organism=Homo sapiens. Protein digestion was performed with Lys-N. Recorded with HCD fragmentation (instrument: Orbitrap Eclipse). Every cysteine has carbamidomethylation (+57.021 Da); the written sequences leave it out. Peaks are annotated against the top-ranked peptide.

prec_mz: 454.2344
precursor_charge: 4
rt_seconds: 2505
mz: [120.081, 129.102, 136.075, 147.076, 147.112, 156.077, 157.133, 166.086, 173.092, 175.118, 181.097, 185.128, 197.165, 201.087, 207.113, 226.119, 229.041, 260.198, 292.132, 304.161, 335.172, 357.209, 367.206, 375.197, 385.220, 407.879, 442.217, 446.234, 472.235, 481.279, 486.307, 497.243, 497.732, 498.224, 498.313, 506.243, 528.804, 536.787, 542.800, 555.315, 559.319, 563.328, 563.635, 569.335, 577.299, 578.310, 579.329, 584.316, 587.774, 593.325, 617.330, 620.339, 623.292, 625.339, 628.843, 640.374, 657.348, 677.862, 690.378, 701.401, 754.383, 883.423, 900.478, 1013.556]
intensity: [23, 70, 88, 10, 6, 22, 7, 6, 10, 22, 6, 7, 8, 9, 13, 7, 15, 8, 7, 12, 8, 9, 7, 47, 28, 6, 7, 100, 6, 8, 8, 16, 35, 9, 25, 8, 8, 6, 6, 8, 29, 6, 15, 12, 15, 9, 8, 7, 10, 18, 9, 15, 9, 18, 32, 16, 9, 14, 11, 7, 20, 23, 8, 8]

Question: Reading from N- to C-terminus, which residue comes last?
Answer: Histidine, symbol H.

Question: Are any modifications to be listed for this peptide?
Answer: No modification to report.

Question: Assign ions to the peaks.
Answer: 120.081 is b2-H2O^2, 136.075 is Y immonium, 156.077 is y1, 367.206 is b3-H2O, 385.220 is b3, 442.217 is y7^2, 481.279 is b4-NH3, 497.243 is y8-H2O^2, 497.732 is y8-NH3^2, 498.313 is b4, 506.243 is y8^2, 569.335 is b5, 587.774 is y9^2, 623.292 is y10^2, 625.339 is y5, 640.374 is b6, 754.383 is y6, 883.423 is y7

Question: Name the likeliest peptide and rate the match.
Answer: KQQLAAYQEEAERLH (confidence 99%)
Looks chimeric with: KDIDGKKDITAALAAER (4+), giving 175.118 is y1, 304.161 is y2, 357.209 is b3, 375.197 is y3, 446.234 is y4, 472.235 is b4, 559.319 is y5, 900.478 is b8, 1013.556 is b9